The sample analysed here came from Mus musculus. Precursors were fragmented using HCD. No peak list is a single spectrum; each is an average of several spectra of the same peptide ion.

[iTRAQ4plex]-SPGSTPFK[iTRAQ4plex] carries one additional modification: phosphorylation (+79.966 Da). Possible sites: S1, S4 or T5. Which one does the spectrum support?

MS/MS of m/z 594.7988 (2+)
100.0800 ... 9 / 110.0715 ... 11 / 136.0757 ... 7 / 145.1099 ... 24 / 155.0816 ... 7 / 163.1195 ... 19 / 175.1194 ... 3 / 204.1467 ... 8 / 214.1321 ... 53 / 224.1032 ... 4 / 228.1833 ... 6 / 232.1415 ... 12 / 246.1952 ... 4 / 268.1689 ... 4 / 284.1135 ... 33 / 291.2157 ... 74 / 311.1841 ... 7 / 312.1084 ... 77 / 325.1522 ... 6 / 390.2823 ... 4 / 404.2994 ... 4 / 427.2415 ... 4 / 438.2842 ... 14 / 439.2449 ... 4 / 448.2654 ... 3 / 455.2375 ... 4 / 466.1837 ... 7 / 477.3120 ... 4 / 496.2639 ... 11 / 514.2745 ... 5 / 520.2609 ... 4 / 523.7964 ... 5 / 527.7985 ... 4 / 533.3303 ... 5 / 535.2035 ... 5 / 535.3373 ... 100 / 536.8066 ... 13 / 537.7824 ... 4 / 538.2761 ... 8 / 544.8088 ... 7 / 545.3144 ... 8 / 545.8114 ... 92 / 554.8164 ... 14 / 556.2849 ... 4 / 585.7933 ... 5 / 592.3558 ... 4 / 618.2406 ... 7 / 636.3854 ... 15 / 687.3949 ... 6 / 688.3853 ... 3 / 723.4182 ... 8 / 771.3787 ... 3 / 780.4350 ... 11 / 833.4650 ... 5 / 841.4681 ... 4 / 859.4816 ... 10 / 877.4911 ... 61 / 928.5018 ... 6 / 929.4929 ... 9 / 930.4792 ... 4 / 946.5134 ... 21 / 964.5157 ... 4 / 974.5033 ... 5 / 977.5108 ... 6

The site is S1, that is, [iTRAQ4plex]-S[Phospho]PGSTPFK[iTRAQ4plex]. b1 at 312.1084, y6 at 780.4350 and y7 at 877.4911: consistent with S1, not with S4. Putting the modification on S1 matches b1 at 312.1084, y4 at 636.3854 and y7 at 877.4911; putting it on T5 does not.

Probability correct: 99%
Labelled peaks: cleaved tag 145.11; int PG 155.08; a1 284.11; y1 291.22; b2-H3PO4 311.18; b1 312.11; y2 438.28; y7 2+ 439.24; b4-H3PO4 455.24; b3 466.18; b4-H2O 535.20; y3 535.34; prec-H3PO4 2+ 545.81; b5-H3PO4 556.28; prec-H2O 2+ 585.79; y4 636.39; y5 723.42; y6 780.44; y7-H2O 859.48; y7 877.49